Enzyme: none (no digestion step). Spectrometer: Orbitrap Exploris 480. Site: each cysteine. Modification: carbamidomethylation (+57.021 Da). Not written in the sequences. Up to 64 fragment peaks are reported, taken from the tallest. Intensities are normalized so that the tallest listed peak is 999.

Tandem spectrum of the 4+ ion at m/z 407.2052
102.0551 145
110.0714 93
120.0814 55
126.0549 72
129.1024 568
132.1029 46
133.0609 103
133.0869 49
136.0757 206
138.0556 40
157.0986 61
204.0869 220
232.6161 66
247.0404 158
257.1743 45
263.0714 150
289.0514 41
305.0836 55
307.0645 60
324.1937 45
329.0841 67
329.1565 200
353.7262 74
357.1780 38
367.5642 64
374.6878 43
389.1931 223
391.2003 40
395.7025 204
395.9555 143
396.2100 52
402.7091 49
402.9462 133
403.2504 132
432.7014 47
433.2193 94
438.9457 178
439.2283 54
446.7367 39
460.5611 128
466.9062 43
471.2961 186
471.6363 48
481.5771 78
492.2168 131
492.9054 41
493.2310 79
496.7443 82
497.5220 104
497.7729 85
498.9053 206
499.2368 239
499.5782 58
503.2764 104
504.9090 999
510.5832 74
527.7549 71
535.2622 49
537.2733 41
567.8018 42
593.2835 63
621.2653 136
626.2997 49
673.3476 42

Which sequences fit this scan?
GRDYEKDKVCKDL
Estimated probability: 0.99

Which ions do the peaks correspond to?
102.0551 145 E immonium
110.0714 93 none
120.0814 55 none
126.0549 72 none
129.1024 568 none
132.1029 46 y1
133.0609 103 none
133.0869 49 none
136.0757 206 Y immonium
138.0556 40 none
157.0986 61 none
204.0869 220 none
232.6161 66 none
247.0404 158 none
257.1743 45 none
263.0714 150 none
289.0514 41 none
305.0836 55 none
307.0645 60 none
324.1937 45 none
329.0841 67 none
329.1565 200 b3
353.7262 74 none
357.1780 38 none
367.5642 64 none
374.6878 43 none
389.1931 223 none
391.2003 40 none
395.7025 204 none
395.9555 143 none
396.2100 52 none
402.7091 49 precursor-H2O^4
402.9462 133 precursor-NH3^4
403.2504 132 none
432.7014 47 b7^2
433.2193 94 y10^3
438.9457 178 none
439.2283 54 y7^2
446.7367 39 none
460.5611 128 b11^3
466.9062 43 none
471.2961 186 int(KDKV)
471.6363 48 none
481.5771 78 none
492.2168 131 b4
492.9054 41 none
493.2310 79 none
496.7443 82 b8^2
497.5220 104 none
497.7729 85 none
498.9053 206 b12^3
499.2368 239 b12^3 13C
499.5782 58 none
503.2764 104 y8^2
504.9090 999 none
510.5832 74 none
527.7549 71 none
535.2622 49 y4
537.2733 41 b9-H2O^2
567.8018 42 y9^2
593.2835 63 none
621.2653 136 b5
626.2997 49 b10^2
673.3476 42 none

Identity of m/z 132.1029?
Peak m/z 132.1029 -> y1: the last residue (L), charge 1+.

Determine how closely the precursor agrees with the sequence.
Using the theoretical m/z of 407.2043, one obtains an error of +2.3 ppm.